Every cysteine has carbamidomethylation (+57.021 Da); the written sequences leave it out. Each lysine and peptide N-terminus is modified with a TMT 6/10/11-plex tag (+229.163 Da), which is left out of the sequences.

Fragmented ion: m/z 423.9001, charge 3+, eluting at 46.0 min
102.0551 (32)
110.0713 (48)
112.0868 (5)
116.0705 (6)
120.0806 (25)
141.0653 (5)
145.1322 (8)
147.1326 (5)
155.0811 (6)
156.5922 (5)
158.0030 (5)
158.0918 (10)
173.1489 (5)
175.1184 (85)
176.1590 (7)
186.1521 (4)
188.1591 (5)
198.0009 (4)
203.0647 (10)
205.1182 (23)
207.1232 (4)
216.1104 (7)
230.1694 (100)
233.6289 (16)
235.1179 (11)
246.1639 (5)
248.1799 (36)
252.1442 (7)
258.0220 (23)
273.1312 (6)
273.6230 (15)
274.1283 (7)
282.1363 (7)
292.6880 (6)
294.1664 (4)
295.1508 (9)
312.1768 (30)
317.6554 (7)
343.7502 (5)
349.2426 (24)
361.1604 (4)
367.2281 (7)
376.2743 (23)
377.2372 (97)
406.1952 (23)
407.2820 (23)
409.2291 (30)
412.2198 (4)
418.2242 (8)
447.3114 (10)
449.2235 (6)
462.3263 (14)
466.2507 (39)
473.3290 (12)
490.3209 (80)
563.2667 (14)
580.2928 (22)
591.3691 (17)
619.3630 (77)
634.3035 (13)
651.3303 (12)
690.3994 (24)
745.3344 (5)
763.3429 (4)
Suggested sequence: FLEANGPHR - 99%
PTMs: only the fixed ones
Molecular formula: C54[13C]4H89N16[15N]O15
Calculated monoisotopic mass: 1268.6829 Da
Precursor error: -3.5 ppm
Backbone bonds with an ion: 8 of 8
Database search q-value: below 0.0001
From protein: Z-DNA-binding protein 1 (Zbp1, Q9QY24)
Protein positions: 97-105
Organism: Mus musculus
Order taken from the database: none
Fragment annotation:
175.12 → y1
312.18 → y2
156.59 → y2^2+
409.23 → y3
205.12 → y3^2+
466.25 → y4
233.63 → y4^2+
580.29 → y5
651.33 → y6
377.24 → b1
490.32 → b2
619.36 → b3
690.40 → b4
158.09 → y1-NH3
294.17 → y2-H2O
295.15 → y2-NH3
449.22 → y4-NH3
563.27 → y5-NH3
282.14 → y5-NH3^2+
634.30 → y6-NH3
317.66 → y6-NH3^2+
763.34 → y7-NH3
349.24 → a1
462.33 → a2
591.37 → a3
418.22 → prec-NH3^3+
155.08 → internal GP
207.12 → internal PH-CO
235.12 → internal PH
102.06 → immonium E
110.07 → immonium H
112.09 → immonium R-NH3
120.08 → immonium F
230.17 → whole tag

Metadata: organism=Mus musculus. Sample details: material: CD4+ T cell blasts; extract: streptavidin affinity purification; mixed: p110δ-AviTag vs control pull-down, unstimulated vs TCR-stimulated. Digested with trypsin. Spectra from Q Exactive Plus, fragmentation method HCD.